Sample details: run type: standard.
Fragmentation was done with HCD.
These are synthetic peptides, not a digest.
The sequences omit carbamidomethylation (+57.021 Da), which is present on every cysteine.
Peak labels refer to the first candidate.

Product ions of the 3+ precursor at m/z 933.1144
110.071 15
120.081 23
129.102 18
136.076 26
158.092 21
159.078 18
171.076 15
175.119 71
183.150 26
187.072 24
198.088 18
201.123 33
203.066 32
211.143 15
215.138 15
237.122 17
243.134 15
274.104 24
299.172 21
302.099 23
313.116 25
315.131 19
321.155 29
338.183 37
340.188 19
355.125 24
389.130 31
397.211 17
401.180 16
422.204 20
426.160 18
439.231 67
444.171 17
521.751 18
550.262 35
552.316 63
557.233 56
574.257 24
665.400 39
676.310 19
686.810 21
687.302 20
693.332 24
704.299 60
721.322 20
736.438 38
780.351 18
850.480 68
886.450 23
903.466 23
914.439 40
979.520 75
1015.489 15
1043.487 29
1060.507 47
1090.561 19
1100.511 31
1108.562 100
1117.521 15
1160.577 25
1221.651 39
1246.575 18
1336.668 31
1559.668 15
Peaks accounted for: 120.08 [Imm-F] | 136.08 [Imm-Y] | 158.09 [y1-NH3] | 159.08 [internal-AS] | 175.12 [y1] | 183.15 [internal-PL-CO] | 187.07 [internal-EG] | 198.09 [b2-H2O] | 203.07 [internal-SD] | 211.14 [internal-PL] | 215.14 [internal-LT] | 243.13 [internal-LE] | 274.10 [internal-ASD] | 299.17 [internal-NAL] | 302.10 [internal-DAD] | 313.12 [b3-H2O] | 315.13 [internal-ENA] | 321.16 [y2-NH3] | 338.18 [y2] | 340.19 [internal-PLE] | 389.13 [internal-SDAD] | 397.21 [internal-PLEG] | 401.18 [b7-NH3++] | 422.20 [y3-NH3] | 439.23 [y3] | 444.17 [internal-EENA] | 521.75 [b9-H2O++] | 550.26 [b10-H2O++] | 552.32 [y4] | 557.23 [b5-NH3] | 574.26 [b5] | 665.40 [y5] | 686.81 [b13-H2O++] | 687.30 [b13-NH3++] | 693.33 [a6] | 704.30 [b6-NH3] | 721.32 [b6] | 736.44 [y6] | 850.48 [y7] | 914.44 [b8-NH3] | 979.52 [y8] | 1043.49 [b9-NH3] | 1060.51 [b9] | 1090.56 [y9-H2O] | 1100.51 [b10-NH3] | 1108.56 [y9] | 1117.52 [b10] | 1221.65 [y10] | 1336.67 [y11] | 1559.67 [b15-NH3]
Ranked matches:
  QSDSRFPLEGASDADIEENALLTYR [0.99]
Modifications: none; Molecular formula: C119H185N33O45; Calculated monoisotopic mass: 2796.3202 Da; Explained intensity: 85%; Backbone bonds with an ion: 15 of 24; Measured neutral mass: 2796.321 Da; Residues the ladder does not order: Q1-R5, P7-E9, A11-A14